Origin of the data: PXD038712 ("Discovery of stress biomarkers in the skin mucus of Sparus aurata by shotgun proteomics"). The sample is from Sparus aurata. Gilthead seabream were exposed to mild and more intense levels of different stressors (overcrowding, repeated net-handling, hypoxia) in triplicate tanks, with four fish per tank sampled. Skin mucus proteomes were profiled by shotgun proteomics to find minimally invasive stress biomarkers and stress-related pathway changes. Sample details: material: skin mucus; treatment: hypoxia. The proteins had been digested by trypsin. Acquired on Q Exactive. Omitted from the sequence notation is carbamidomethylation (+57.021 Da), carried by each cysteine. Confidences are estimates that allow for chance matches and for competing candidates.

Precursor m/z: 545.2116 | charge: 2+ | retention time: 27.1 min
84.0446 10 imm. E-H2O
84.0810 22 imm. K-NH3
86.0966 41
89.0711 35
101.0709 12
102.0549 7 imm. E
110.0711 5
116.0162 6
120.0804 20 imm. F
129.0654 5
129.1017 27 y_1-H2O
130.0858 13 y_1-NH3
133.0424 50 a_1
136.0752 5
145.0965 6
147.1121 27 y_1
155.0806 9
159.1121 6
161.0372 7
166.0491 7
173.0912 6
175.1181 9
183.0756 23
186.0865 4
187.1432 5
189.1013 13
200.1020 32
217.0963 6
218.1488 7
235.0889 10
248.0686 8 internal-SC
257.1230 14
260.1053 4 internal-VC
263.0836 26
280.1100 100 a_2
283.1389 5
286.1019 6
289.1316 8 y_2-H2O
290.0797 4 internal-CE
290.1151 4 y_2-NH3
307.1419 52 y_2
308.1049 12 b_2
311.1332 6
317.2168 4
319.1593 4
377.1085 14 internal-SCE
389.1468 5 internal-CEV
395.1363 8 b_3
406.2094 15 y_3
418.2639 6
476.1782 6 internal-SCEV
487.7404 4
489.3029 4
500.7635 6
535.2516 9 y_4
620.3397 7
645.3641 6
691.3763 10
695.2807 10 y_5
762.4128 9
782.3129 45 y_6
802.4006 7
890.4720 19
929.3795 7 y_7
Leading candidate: CFSCEVCK (99%)
Modifications: only the fixed ones | Molecular formula: C43H68N12O15S3 | Calculated monoisotopic mass: 1088.4089 Da | Bonds covered: 7 of 7 | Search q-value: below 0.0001 | From protein: LIM and SH3 domain protein 1 (LASP1, A0A671Y0I9) | Location: 29-36 | Precursor neutral mass: 1088.409 Da | Order taken from the database: none
Probably mixed in: AQGAAAMATVAK/2 at m/z 545.29, with b_2 200.1020, y_2 218.1488, b_3 257.1230, y_3 317.2168, y_4 418.2639, y_5 489.3029, y_6 620.3397, y_7 691.3763, y_8 762.4128, y_10 890.4720